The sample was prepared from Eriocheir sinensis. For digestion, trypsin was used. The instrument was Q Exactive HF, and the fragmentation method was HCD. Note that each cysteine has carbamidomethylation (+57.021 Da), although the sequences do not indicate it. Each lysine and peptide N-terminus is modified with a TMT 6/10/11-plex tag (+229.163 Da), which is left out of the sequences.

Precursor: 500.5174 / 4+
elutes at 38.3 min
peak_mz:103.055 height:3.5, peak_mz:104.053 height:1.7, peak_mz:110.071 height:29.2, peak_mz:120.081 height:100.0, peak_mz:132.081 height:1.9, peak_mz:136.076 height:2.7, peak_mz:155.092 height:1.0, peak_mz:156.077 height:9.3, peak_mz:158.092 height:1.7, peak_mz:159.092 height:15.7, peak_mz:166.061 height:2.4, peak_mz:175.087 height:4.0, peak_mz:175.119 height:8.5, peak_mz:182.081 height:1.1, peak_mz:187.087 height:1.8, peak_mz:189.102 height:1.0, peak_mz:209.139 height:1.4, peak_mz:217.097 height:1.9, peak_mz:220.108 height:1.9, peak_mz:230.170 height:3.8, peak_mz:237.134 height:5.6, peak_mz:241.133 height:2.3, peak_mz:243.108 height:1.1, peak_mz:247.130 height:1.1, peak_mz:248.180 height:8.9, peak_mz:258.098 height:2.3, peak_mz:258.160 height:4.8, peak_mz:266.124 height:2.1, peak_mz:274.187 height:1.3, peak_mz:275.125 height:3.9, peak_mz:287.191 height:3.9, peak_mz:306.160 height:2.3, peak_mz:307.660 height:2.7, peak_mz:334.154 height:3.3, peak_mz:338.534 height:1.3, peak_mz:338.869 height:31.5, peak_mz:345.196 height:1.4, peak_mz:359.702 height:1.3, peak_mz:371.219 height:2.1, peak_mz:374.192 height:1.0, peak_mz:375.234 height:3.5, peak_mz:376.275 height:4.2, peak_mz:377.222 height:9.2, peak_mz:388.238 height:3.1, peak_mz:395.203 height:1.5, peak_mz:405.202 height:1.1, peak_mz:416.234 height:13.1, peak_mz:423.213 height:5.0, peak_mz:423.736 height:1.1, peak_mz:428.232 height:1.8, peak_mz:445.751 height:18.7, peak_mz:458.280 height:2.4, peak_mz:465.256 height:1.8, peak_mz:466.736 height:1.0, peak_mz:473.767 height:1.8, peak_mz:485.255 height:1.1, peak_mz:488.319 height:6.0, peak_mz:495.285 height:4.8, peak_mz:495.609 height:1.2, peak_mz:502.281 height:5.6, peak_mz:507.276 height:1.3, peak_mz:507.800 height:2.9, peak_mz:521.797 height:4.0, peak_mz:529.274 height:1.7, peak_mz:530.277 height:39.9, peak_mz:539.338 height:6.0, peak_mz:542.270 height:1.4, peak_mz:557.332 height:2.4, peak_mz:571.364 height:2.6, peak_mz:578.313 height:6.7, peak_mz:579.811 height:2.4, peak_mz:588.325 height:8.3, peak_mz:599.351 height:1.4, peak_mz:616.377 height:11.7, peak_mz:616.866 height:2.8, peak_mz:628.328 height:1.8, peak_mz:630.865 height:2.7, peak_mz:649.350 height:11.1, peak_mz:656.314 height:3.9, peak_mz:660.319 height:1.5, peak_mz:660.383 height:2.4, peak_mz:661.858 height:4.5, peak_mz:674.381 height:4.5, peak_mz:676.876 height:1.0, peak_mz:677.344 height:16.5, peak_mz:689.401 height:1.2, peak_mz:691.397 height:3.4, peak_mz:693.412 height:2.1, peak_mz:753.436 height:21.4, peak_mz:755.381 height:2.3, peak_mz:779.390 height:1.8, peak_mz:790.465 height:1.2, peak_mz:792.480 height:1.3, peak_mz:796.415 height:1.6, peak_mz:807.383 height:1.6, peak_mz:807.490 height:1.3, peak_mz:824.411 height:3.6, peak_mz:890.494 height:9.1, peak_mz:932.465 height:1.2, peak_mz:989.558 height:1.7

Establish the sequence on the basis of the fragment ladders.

Precursor m/z 500.5174 at 4+ works out to 1998.040 Da neutral mass.

y series, C-terminal residue first, counted from water plus a proton (19.018):
y1 175.119: +156.101 = R
y2 274.187: +99.068 = V
y3 375.234: +101.047 = T
y4 488.319: +113.085 = L/I
y5 616.377: +128.058 = Q
y6 753.436: +137.059 = H
y7 890.494: +137.058 = H
y8 989.558: +99.064 = V
Delta (MH+ - last y): 1009.49 = a gap of unknown composition

b fragments, read from the N-terminus, starting with one proton (1.007):
b1 287.191: +286.184 = G with the terminal +229.16
b2 416.234: +129.043 = E
b3 530.277: +114.043 = N
b4 677.344: +147.067 = F
b5 824.411: +147.067 = F

From b 824.411, y 989.558 and the neutral mass: 186.09 = W

Assigned peptide GENFFWVHHQLTVR, theoretical mass 1998.043 Da. Telling L from I takes more than these masses.

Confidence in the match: secure, 99%
Fragment matches:
120.081  Imm-F
530.277  b(3)+
110.071  Imm-H
753.436  y(6)+
445.751  y(7)++
677.344  b(4)+
159.092  Imm-W
416.234  b(2)+
616.377  y(5)+
649.350  a(4)+
377.222  y(6)++
890.494  y(7)+
175.119  y(1)+
588.325  y(9)++
488.319  y(4)+
237.134  int VH
502.281  a(3)+
423.213  int WVH
495.285  y(8)++
661.858  y(10)++
287.191  b(1)+
275.125  int HH
230.170  intact tag
824.411  b(5)+
375.234  y(3)+
334.154  int FW
388.238  a(2)+
579.811  y(9)-NH3++
306.160  int FW-CO
266.124  int HQ
158.092  y(1)-NH3+
989.558  y(8)+
807.383  b(5)-NH3+
796.415  a(5)+
660.319  b(4)-NH3+
599.351  y(5)-NH3+
209.139  int VH-CO
274.187  y(2)+
247.130  int HH-CO
374.192  int VHH